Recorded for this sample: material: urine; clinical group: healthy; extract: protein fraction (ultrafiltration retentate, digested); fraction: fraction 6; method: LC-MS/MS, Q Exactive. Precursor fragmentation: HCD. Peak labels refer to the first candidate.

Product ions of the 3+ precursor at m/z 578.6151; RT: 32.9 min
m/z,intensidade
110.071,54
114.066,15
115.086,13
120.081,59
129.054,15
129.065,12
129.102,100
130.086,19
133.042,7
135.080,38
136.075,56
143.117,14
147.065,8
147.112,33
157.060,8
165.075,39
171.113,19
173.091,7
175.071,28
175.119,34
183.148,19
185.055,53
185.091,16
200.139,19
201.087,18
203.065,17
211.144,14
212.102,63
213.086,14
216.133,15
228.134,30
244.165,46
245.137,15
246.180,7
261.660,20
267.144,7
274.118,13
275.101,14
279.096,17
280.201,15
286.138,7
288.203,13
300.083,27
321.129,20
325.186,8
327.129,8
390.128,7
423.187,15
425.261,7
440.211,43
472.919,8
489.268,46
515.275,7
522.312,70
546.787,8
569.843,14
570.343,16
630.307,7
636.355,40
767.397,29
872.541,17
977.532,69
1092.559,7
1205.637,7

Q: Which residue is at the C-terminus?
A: Arginine (R)

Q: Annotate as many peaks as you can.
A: 175.119 y1 +R, 288.203 y2 +I, 425.261 y3 +H, 522.312 y4 +P, 261.660 y4^2, 636.355 y5 +N, 767.397 y6 +M, 977.532 y8 +PL, 489.268 y8^2, 1092.559 y9 +D, 546.787 y9^2, 1205.637 y10 +L, 472.919 y12^3 +PN, 203.065 b2 +DS, 185.055 b2-H2O, 300.083 b3-H2O, 175.071 a2, 325.186 int. PNL, 327.129 int. DPN, 440.211 int. DPNL, 110.071 Imm-H

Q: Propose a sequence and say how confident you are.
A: DSDPNLDPLMNPHIR
Confidence: 99%
Runners-up: none